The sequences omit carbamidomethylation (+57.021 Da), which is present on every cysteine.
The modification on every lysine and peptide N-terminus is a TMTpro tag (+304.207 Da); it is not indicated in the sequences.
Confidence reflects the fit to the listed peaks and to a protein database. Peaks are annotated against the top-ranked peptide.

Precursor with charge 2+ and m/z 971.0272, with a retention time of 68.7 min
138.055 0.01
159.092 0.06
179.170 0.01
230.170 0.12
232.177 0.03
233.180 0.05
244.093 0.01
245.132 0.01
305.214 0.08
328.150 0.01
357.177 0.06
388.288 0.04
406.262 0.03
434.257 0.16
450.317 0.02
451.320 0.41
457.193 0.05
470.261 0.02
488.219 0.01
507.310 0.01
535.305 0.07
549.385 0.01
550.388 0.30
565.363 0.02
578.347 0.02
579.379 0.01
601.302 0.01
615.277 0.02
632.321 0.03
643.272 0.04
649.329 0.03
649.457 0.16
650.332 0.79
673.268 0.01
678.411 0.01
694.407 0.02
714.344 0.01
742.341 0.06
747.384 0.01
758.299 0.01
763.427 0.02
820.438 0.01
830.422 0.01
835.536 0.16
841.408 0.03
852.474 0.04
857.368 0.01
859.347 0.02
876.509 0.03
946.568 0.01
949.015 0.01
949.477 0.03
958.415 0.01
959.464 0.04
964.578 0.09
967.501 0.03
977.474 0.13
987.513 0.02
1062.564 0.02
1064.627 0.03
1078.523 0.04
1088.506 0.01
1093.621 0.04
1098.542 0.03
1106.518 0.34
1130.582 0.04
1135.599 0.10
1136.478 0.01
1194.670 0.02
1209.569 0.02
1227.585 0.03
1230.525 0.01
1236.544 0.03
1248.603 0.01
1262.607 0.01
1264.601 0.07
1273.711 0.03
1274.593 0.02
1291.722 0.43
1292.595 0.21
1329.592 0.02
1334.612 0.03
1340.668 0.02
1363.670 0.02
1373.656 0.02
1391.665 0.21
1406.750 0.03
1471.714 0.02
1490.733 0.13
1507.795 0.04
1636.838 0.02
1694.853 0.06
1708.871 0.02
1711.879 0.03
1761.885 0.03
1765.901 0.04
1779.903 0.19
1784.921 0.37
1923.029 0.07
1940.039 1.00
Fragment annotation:
  451.32 y1
  550.39 y2
  649.46 y3
  835.54 y4
  964.58 y5
  1093.62 y6
  1194.67 y7
  1291.72 y8
  1406.75 y9
  1507.80 y10
  434.26 b1
  535.31 b2
  650.33 b3
  747.38 b4
  977.47 b6
  1106.52 b7
  1292.60 b8
  1391.67 b9
  1490.73 b10
  946.57 y5-H2O
  1273.71 y8-H2O
  632.32 b3-H2O
  830.42 b5-H2O
  959.46 b6-H2O
  1088.51 b7-H2O
  1274.59 b8-H2O
  1373.66 b9-H2O
  406.26 a1
  507.31 a2
  949.48 a6
  1078.52 a7
  1264.60 a8
  1363.67 a9
  328.15 PTE internal
  457.19 PTEE internal
  643.27 PTEEW internal
  742.34 PTEEWV internal
  159.09 immonium W
  305.21 tag ion
Sequences that fit:
#1 ETDPTEEWVVK (99%)
PTMs: only the fixed ones | Elemental formula: C75[13C]14H139N15[15N]4O28 | Theoretical neutral mass: 1940.0388 Da | Share of listed intensity explained: 59% | Protein match: Reticulon-3 (Rtn3, Q6RJR6) | Protein's organism: Rattus norvegicus | Precursor neutral mass: 1940.040 Da | Residues whose order the peaks leave open: none

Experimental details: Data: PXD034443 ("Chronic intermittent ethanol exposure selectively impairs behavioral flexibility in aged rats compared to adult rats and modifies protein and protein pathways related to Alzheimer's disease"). The material is from Rattus norvegicus. Cleavage enzyme: trypsin. Measurements were performed with Q Exactive HF as the instrument.